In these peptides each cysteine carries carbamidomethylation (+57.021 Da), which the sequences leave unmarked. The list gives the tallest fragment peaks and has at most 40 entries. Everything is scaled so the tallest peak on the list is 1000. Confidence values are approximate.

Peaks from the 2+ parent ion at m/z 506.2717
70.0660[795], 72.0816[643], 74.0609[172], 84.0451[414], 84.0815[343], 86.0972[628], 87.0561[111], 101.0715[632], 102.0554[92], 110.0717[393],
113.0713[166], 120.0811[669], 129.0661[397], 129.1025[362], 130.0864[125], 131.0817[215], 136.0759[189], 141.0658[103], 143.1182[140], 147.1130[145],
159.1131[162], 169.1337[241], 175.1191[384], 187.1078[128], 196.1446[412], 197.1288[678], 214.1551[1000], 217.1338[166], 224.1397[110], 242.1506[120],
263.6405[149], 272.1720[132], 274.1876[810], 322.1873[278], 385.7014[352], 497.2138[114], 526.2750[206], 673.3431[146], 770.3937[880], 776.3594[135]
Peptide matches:
- QIPFHDVR (near certain, 99%)
Modifications: none
Intensity explained: 63%
Bond coverage: 5 of 7
Protein: Fragile X messenger ribonucleoprotein 1 (FMR1, Q06787)
Protein's organism: Homo sapiens
Observed mass: 1010.529 Da
Order not fixed by the main ion series: Q1-I2, H5-D6
Peak identities: 214.1551 is a2 | 770.3937 is y6 | 274.1876 is y2 | 70.0660 is immonium P | 120.0811 is immonium F | 72.0816 is immonium V | 101.0715 is a1 | 86.0972 is immonium L/I | 84.0451 is immonium Q-NH3 | 110.0717 is immonium H | 175.1191 is y1 | 385.7014 is y6(2+) | 526.2750 is y4 | 263.6405 is y4(2+) | 673.3431 is y5 | 242.1506 is b2 | 497.2138 is internal-PFHD | 224.1397 is b2-H2O

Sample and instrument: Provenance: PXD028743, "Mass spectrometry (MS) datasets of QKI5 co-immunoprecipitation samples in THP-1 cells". The biological source of the sample is Homo sapiens. Sample conditions: strain: THP-1; material: nuclear lysate; treatment: anti-QKI5 immunoprecipitation. The proteins had been digested by trypsin. Instrument: Q Exactive; fragmentation: HCD.